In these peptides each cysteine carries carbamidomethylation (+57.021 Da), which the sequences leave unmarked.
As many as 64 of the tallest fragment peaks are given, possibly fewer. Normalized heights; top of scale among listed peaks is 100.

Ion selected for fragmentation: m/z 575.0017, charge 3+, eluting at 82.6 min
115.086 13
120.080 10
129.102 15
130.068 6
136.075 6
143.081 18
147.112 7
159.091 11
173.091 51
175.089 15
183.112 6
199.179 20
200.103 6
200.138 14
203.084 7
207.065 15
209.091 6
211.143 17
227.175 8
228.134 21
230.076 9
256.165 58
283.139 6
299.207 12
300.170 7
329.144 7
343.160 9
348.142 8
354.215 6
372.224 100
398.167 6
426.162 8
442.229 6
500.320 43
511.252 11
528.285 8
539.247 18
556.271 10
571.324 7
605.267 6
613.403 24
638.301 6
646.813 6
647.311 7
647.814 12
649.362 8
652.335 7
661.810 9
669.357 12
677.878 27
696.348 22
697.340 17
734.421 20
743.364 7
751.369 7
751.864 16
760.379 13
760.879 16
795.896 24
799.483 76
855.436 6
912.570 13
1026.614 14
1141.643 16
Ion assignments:
115.086: a_2+
129.102: y_1-H2O+
143.081: b_2+
147.112: y_1+
159.091: immonium W
199.179: internal IL-CO
200.138: y_2-H2O+
227.175: internal IL
228.134: internal NI
230.076: internal DN
256.165: b_3+
300.170: internal IW
329.144: internal VDN
343.160: internal DNI
354.215: y_4-H2O+
372.224: y_4+
442.229: internal VDNI
500.320: y_5+
571.324: y_10++
613.403: y_6+
649.362: y_12++
669.357: y_13-NH3++
677.878: y_13++
734.421: y_14++
799.483: y_7+
912.570: y_8+
1026.614: y_9+
1141.643: y_10+
Best hit: AAILGGVDNIWIKPGAK - 99%
Modifications: none | Theoretical neutral mass: 1721.9828 Da | Mass error: +0.2 ppm | Matched intensity: 59% | Backbone bonds with an ion: 12 of 16 | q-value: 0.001 | Neutral mass: 1721.983 Da | Order not shown by the fragments: G6-V7, P14-A16

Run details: Taxonomy: Arabidopsis thaliana. Sample details: genotype: PRR9:PRR9-GFP transgenic; material: seedlings; treatment: blue light 40 µmol m-2 s-1; time: 5 h blue light from ZT0 (ZT5); medium: MS medium with 3% sucrose; extract: GFP-Trap immunoprecipitation of PRR9-GFP, on-bead trypsin digest. The peptides result from digestion with trypsin. Spectra were recorded on Orbitrap Fusion Lumos using HCD fragmentation.